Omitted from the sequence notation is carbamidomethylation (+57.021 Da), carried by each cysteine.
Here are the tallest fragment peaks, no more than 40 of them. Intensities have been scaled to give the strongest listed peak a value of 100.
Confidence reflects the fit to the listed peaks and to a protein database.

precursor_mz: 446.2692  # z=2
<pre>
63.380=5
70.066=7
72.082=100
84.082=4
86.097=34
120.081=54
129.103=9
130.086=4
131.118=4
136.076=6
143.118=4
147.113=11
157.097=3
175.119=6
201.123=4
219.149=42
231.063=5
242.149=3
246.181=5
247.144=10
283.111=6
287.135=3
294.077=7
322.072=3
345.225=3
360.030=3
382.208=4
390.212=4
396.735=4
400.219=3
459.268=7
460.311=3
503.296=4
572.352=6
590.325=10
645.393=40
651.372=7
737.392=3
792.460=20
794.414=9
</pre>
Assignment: VFGQTLVK 0.99
Modifications: none
Calculated monoisotopic mass: 890.5226 Da
Share of listed intensity explained: 74%
Neutral mass: 890.524 Da
Matched peaks: {"immonium V": 72.082, "immonium K-NH3": 84.082, "immonium L/I": 86.097, "immonium F": 120.081, "y1-H2O": 129.103, "y1-NH3": 130.086, "y1": 147.113, "a2": 219.149, "y2": 246.181, "b2": 247.144, "internal GQT": 287.135, "y7 2+": 396.735, "internal GQTL": 400.219, "y4": 460.311, "y6": 645.393, "y7": 792.460}
Another precursor seems to contribute: VGFSITNR (2+), giving b2 157.097, y1 175.119, y3 390.212, y4 503.296, y5 590.325, y6 737.392, y7 794.414

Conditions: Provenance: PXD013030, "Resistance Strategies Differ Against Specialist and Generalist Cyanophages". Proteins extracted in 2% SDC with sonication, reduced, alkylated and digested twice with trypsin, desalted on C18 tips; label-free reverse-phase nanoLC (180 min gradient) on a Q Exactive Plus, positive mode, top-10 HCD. Recorded for this sample: organism: Synechococcus; treatment: cyanophage infection. The proteins underwent trypsin digestion. Frag. method: HCD.